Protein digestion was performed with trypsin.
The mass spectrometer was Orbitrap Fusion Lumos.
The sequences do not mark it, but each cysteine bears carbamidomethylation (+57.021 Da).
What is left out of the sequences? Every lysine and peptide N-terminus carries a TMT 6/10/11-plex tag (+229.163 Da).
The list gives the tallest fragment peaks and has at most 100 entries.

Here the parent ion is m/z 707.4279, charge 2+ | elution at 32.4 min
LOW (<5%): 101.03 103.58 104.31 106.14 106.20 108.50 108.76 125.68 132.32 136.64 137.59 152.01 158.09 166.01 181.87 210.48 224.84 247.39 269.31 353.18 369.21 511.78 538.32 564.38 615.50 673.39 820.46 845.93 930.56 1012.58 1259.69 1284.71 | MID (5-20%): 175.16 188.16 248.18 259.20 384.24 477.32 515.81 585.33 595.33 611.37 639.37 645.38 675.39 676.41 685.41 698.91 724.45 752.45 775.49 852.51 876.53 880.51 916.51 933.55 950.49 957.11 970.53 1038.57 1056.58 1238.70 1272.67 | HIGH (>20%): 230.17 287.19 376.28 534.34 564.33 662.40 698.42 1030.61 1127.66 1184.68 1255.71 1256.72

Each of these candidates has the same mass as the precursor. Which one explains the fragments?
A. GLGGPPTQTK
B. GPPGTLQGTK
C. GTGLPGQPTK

B
Ion matches (b and y): 7 for A, 18 for B and 6 for C.

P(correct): 99%
Matched peaks: 376.28 y_1, 477.32 y_2, 534.34 y_3, 662.40 y_4, 775.49 y_5, 876.53 y_6, 933.55 y_7, 1030.61 y_8, 515.81 y_8(2+), 1127.66 y_9, 564.33 y_9(2+), 287.19 b_1, 384.24 b_2, 538.32 b_4, 639.37 b_5, 752.45 b_6, 880.51 b_7, 1038.57 b_9, 645.38 y_4-NH3, 259.20 a_1, 611.37 a_5, 724.45 a_6, 852.51 a_7, 698.42 prec-H2O(2+), 698.91 prec-NH3(2+), 353.18 internal PPGT, 369.21 internal PGTL, 230.17 tag ion